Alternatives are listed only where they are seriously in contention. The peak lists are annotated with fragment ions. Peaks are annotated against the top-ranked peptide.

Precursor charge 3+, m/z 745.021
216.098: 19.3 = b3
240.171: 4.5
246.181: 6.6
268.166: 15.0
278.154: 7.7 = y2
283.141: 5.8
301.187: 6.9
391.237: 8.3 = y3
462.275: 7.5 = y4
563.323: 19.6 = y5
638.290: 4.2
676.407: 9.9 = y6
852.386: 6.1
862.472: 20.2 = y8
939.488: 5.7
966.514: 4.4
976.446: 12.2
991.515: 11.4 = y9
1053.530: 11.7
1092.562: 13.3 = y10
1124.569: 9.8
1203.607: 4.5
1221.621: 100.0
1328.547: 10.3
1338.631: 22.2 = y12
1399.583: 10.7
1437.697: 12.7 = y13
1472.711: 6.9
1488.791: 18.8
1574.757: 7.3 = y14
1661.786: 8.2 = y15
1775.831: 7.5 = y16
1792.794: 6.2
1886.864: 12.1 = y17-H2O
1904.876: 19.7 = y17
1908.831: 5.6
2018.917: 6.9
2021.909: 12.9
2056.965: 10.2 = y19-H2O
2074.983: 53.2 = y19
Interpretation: SAGLENSHVDMTEDAITALMK (99%)
Mods: none; Theoretical neutral mass: 2232.0402 Da; Bond coverage: 16 of 20; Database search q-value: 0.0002; From protein: Lon protease homolog, mitochondrial (PIM1, P36775); Position in protein: 791-811; Order not shown by the fragments: S1-A2, D10-M11, D14-A15, M20-K21

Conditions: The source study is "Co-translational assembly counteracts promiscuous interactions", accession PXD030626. Species: Saccharomyces cerevisiae. Conditions of this sample: material: affinity pull-down eluate. The digestion used trypsin. The instrument used was Orbitrap Fusion Lumos. Note that fragments of known charge are reported as if singly charged.